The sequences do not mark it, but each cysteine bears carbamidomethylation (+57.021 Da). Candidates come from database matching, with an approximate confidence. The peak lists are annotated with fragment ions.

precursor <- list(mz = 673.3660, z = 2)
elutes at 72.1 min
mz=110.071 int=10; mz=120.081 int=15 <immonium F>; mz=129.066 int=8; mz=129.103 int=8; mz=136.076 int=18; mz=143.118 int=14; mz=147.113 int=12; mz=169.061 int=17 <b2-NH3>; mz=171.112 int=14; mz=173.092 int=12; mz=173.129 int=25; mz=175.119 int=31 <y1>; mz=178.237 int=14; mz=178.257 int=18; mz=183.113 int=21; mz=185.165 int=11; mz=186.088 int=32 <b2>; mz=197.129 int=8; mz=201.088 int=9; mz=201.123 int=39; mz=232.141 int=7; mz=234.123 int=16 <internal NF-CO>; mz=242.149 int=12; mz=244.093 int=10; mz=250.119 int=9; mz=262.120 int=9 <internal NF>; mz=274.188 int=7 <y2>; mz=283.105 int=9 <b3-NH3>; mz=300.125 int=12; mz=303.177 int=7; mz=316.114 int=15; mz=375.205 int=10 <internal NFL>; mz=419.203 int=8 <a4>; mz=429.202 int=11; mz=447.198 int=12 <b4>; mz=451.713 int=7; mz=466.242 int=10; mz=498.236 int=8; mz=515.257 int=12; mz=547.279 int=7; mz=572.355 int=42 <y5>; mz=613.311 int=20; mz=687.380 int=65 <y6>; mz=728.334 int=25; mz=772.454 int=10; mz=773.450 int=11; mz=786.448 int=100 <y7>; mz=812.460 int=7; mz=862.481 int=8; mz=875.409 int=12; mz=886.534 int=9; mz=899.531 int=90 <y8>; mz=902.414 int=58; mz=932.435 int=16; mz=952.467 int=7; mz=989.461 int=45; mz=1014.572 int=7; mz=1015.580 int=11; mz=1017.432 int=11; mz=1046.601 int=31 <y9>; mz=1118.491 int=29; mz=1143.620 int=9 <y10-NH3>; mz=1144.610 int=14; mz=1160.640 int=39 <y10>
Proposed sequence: GQNFLVDANIVR, confident, 99%
Calculated mass: 1344.7150 Da; Precursor error: +1.8 ppm; Matched intensity: 45%; Backbone bonds with an ion: 8 of 11
Probably mixed in: EVEGGFDFYAGR, 2+, precursor 673.81. Ions: y2 232.14, y3 303.18, y4 466.24, y5 613.31, y6 728.33, y7 875.41, y10 1118.49

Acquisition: Species sampled: Moorella thermoacetica ATCC 39073. Proteins extracted with 1% SDS and 8 M urea, sonicated, trypsin digested, C18 spin column cleanup; EASY-nano-LC 1200 coupled to Orbitrap Fusion Lumos, DDA, label-free. Sample conditions: strain: ATCC 39073. Digestion was done with trypsin. Instrument and fragmentation method: Orbitrap Fusion Lumos, HCD.